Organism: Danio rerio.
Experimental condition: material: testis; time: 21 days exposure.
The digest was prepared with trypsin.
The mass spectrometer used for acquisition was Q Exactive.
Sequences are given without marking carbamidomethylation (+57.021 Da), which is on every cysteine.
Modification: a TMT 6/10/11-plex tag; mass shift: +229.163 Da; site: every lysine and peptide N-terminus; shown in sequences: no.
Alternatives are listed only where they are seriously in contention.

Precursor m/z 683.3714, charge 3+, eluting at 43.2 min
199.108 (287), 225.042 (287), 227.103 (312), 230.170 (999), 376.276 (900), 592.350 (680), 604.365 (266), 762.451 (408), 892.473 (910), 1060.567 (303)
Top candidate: FNISSGGPAPEGITDK
Certainty: 90%
Alternative assignments: none
Modified residues: only the fixed ones
Chemical formula: C85[13C]8H148N20[15N]2O29
Calculated monoisotopic mass: 2047.0992 Da
Backbone bonds with an ion: 6 of 15
Source protein: Phosphoglucomutase-1 (pgm1, Q7SXW7)
Residues: 131-146
Protein's organism: Danio rerio
Order taken from the database: F1-I3, S4-G7, P8-A9, P10-E11, G12-I13, T14-D15
What each peak is: y1 (376.276); y3 (592.350); y5 (762.451); b3 (604.365); b7 (892.473); b9 (1060.567); PE-28 internal (199.108); PE internal (227.103); cleaved tag (230.170)